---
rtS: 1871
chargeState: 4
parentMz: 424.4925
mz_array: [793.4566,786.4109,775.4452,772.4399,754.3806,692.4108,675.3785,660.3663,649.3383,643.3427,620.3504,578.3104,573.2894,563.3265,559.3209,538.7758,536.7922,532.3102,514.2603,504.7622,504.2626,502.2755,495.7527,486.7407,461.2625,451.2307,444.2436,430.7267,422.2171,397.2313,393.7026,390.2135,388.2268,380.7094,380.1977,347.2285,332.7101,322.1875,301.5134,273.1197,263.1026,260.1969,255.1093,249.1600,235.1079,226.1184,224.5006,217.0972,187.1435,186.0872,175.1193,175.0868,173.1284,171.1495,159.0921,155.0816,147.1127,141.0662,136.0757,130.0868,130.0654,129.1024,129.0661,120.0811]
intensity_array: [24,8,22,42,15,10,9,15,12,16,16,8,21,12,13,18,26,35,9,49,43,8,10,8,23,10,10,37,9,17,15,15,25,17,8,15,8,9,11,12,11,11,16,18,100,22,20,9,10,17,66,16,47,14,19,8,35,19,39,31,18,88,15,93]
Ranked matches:
* KIHEIATIEQANSIK (prob. 99%)
Molecular formula: C74H127N21O24; Calculated mass: 1693.9363 Da; Cleavages seen: 7 of 14; Species: Streptomyces peucetius; Measured neutral mass: 1693.941 Da; Order not fixed by the main ion series: K1-A6, I8-E9, A11-N12
Peak annotations: y1-H2O+ at 129.1024, y1-NH3+ at 130.0868, y1+ at 147.1127, y2+ at 260.1969, y3+ at 347.2285, b7-H2O++ at 388.2268, b7++ at 397.2313, y4-NH3+ at 444.2436, y9++ at 502.2755, y5+ at 532.3102, y6-NH3+ at 643.3427, y6+ at 660.3663, b6-NH3+ at 675.3785, b6+ at 692.4108, b7-H2O+ at 775.4452, b7+ at 793.4566

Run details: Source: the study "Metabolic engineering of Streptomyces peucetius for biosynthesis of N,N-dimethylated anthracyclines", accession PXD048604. Organism(s): Streptomyces peucetius subsp. caesius. enzyme=trypsin. Run on Q Exactive HF, fragmented with HCD.